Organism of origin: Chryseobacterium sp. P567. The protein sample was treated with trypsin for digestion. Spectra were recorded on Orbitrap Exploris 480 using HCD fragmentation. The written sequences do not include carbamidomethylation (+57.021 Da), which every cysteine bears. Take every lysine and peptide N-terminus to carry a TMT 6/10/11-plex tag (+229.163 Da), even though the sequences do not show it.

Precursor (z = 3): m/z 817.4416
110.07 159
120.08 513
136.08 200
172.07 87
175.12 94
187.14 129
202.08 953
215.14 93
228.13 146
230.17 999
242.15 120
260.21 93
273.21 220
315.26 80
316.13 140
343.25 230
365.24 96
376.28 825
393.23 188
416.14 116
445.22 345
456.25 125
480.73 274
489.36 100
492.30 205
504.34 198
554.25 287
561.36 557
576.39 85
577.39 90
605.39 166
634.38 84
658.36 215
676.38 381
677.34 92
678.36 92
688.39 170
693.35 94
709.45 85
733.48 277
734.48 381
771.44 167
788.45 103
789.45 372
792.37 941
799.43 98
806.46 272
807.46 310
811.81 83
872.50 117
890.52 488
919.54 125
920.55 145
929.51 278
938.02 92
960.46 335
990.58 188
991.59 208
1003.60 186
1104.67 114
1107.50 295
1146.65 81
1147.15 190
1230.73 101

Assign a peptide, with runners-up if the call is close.
NFADDPAM[Oxidation]IGGLITLDGQK [secure, 99%]

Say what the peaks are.
ion	m/z
Imm-F	120.08
internal IGG	228.13
intact tag	230.17
internal PAM[Oxidation]	316.13
y1	376.28
y2	504.34
y3	561.36
y4	676.38
b4	677.34
b5	792.37
y6-H2O	872.50
y6	890.52
b7	960.46
y7	1003.60
b8	1107.50
y10	1230.73

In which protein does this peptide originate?
Acetyl-coenzyme A carboxylase carboxyl transferase subunit alpha (accA, A0A411DHZ3, Chryseobacterium indologenes), residues 91 to 109.

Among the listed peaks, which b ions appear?
b4, b5, b7 and b8.